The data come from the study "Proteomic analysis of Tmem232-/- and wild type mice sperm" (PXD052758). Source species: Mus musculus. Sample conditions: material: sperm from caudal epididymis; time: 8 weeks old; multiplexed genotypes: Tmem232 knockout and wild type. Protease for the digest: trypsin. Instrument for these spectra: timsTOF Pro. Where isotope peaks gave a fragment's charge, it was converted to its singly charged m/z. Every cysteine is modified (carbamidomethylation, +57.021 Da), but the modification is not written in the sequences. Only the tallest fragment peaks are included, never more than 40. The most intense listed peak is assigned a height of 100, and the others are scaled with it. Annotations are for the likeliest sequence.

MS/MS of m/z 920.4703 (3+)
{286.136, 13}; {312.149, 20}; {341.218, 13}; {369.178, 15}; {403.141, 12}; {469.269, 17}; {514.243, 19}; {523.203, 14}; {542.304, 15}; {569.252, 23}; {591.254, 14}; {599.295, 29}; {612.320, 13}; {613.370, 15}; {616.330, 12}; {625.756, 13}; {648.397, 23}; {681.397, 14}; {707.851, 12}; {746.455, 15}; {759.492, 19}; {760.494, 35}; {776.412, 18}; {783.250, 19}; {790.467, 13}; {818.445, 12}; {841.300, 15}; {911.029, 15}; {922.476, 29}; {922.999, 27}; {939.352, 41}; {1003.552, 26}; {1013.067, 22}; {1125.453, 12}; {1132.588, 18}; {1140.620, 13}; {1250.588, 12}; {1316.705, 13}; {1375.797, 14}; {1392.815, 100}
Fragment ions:
759.49 y7+
648.40 y13++
1392.82 y14+ +P
746.46 y15++ +V
911.03 y18++ +EIS
783.25 b7+
939.35 b9+ +GV
1250.59 b25++
1375.80 y14-NH3+
Sequences that fit:
#1 CGYTGEDGVEISVPATGAVHLATTLLK (probable, 90%)
PTMs: only the fixed ones
Formula: C120H195N31O41S
Intensity explained: 33%
Backbone bonds with an ion: 7 of 26
Source protein: Aminomethyltransferase, mitochondrial (Amt, Q8CFA2)
Position in protein: 223-249
Protein's organism: Mus musculus
Order not fixed by the main ion series: C1-D7, G8-V9, E10-S12, A15-H20, L21-L25, L26-K27